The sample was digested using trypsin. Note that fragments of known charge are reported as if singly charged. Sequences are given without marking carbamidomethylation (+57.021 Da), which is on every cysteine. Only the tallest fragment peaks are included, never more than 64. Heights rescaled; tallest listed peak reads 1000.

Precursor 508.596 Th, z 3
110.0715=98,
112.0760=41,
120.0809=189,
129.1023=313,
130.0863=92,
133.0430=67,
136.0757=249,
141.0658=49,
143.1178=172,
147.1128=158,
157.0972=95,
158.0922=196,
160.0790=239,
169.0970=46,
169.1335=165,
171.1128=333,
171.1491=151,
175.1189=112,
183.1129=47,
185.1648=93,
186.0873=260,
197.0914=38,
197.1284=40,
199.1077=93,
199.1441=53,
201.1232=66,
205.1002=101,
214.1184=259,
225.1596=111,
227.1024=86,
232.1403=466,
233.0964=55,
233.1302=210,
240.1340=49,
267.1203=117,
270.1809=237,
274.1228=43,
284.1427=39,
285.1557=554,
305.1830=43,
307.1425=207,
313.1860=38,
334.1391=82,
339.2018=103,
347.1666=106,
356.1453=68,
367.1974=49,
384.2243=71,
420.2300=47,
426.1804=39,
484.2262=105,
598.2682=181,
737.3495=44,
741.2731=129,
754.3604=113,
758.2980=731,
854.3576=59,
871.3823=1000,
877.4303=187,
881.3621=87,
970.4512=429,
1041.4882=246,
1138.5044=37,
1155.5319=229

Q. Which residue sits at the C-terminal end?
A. Arginine [R].

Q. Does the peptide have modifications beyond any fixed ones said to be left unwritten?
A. No, none.

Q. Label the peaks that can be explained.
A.
y1	175.1189
y2	232.1403
y3	347.1666
y4	484.2262
y5	598.2682
y6	758.2980
y7	871.3823
y8	970.4512
y9	1041.4882
y10	1155.5319
b2	171.1128
b3	270.1809
y1-NH3	158.0922
y6-NH3	741.2731
y7-NH3	854.3576
y10-NH3	1138.5044
a2	143.1178
int(GV-CO)	129.1023
int(GV)	157.0972
int(VV-CO)	171.1491
int(NA)	186.0873
int(VV)	199.1441
int(VN)	214.1184
int(IC)	274.1228
int(VNA)	285.1557
int(VVN)	313.1860
int(VVNA)	384.2243
Imm-H	110.0715
Imm-C(cam)	133.0430

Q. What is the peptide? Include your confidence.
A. LGVVNAVICNHDGR (99%)

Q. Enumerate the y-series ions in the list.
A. y1, y2, y3, y4, y5, y6, y7, y8, y9 and y10.

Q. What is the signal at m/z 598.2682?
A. Ion: y5. m/z: 598.2682. Corresponds to the last 5 residues (NHDGR), charge 1+.

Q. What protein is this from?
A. Uncharacterized protein LOC126912158 (LOC126912158, A0A9R0E4K8, Spodoptera frugiperda), residues 466 to 479; it is shared, with other genes numbering 1.

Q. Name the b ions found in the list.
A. b2 and b3.